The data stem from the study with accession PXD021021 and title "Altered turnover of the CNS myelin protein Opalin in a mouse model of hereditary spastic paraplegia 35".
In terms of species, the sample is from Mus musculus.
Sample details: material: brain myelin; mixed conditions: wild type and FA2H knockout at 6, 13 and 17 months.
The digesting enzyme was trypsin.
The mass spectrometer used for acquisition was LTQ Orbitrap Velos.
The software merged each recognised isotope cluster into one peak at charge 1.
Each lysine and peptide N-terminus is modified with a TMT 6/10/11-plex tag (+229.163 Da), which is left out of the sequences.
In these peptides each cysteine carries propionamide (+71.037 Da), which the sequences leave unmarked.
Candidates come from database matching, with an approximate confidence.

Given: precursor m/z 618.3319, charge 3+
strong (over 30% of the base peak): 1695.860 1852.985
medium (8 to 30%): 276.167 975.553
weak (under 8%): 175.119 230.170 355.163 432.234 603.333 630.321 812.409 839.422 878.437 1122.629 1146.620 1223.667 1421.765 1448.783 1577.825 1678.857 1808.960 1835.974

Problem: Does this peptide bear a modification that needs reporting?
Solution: Yes. To report: deamidation on N5.

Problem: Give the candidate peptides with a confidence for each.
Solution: SDKAN[Deamidated]FTPQETR
Probability correct: 0.98

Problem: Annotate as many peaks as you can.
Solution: y1 175.119; tag ion 230.170; y2 276.167; PQE internal 355.163; b2 432.234; b7-H2O++ 603.333; y5 630.321; y7 878.437; b5 975.553; b6 1122.629; b7 1223.667; y10 1421.765; b9 1448.783; b10 1577.825; b11 1678.857; parent 1852.985

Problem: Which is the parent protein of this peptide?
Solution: Breast carcinoma-amplified sequence 1 homolog (Bcas1, Q80YN3), residues 369 to 380.

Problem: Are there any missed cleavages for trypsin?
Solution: 1 in total, after K3.

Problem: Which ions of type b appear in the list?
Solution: b2, b5, b6, b7, b9, b10 and b11.

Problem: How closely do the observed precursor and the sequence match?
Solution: The expected m/z is 618.3317, making the error +0.3 ppm.